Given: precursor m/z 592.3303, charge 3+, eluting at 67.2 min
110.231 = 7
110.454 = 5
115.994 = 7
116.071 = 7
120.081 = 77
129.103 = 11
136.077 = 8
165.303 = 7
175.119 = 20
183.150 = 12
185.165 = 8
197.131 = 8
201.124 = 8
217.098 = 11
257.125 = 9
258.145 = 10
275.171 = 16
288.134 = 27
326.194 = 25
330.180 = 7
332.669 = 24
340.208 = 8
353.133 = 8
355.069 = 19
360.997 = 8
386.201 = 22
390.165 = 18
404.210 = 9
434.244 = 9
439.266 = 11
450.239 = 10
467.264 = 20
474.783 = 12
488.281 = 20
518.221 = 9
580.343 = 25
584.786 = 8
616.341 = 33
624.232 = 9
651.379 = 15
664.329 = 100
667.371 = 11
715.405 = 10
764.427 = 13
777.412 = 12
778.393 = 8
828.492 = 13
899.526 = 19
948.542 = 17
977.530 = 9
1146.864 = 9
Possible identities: {"QGAPLIAFSLLPYEQK": "99%"}
Monoisotopic mass: 1773.9665 Da
Precursor error: +1.4 ppm
Intensity explained: 51%
Taxon: Mus musculus
Annotation:
mz,ion
275.171,y2
404.210,y3
664.329,y5
332.669,y5(2+)
777.412,y6
977.530,y8
257.125,b3
467.264,b5
580.343,b6
651.379,b7
129.103,y1-H2O
258.145,y2-NH3
386.201,y3-H2O
450.239,b5-NH3
201.124,internal SL
390.165,internal PYE
518.221,internal PYEQ
120.081,F immonium
136.077,Y immonium
Probable co-eluting peptide: GGPVKIDPLALVQAIER, 3+, precursor 592.68. Ions: y1 175.119, b5 439.266, y4 488.281, y5 616.341, y6 715.405, b8 764.427, y7 828.492, y8 899.526

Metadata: The sample under study is from Mus musculus. The sample: strain: E14 mouse embryonic stem cells; material: cell lysate; genotype: stable expression of human PADI4; extract: cyclic peptide pull-down. The sample was digested using trypsin. Fragmentation was carried out by HCD, with Q Exactive as the instrument.